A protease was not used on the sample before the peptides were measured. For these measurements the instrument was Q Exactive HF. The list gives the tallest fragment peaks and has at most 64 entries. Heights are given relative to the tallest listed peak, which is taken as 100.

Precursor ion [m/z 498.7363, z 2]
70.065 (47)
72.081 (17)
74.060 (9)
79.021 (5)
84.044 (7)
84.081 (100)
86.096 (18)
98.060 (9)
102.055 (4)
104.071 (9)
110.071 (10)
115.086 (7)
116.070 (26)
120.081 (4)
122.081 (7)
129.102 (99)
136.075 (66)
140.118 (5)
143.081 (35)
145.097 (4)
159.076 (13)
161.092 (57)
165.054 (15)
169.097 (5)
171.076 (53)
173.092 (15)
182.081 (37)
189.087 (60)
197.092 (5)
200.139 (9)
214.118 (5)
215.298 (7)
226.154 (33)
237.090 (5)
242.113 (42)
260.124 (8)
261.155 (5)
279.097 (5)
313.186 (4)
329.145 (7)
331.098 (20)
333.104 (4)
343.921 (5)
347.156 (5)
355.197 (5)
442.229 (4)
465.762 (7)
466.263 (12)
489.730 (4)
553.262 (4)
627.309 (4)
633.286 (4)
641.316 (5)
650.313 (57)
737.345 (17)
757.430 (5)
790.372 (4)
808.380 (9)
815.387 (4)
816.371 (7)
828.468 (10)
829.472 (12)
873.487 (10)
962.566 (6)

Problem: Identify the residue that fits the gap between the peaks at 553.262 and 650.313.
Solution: Subtraction gives 97.051, which matches the residue mass of proline (P) (97.053).

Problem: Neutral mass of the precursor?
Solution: It comes to 995.458 Da, via (m/z − 1.00728) × 2.

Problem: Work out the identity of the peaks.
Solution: 84.081 Imm-K-NH3, 136.075 Imm-Y, 189.087 b2, 650.313 y5, 161.092 a2, 171.076 b2-H2O, 70.065 Imm-P, 242.113 b3-H2O, 182.081 y1, 226.154 int PK, 737.345 y6, 173.092 int TA, 159.076 int AS, 74.060 Imm-T, 808.380 y7, 260.124 b3, 84.044 Imm-E-H2O, 329.145 b4-H2O, 347.156 b4, 355.197 int PKE, 279.097 y2-NH3, 553.262 y4, 633.286 y5-NH3, 313.186 int SPK, 145.097 int TA-CO, 790.372 y7-H2O, 815.387 b8, 102.055 Imm-E, 489.730 p-H2O^2, 442.229 int SPKE

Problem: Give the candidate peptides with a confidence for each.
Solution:
1. STASPKENY (0.99)

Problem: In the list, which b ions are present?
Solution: b2, b3, b4 and b8.

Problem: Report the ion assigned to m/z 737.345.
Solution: Assignment for m/z 737.345: y6, i.e. the last 6 residues (SPKENY), charge 1+.

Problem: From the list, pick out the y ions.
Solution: y1, y4, y5, y6 and y7.

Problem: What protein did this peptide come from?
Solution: S phase cyclin A-associated protein in the endoplasmic reticulum (SCAPER, Q9BY12, Homo sapiens), residues 1200 to 1208.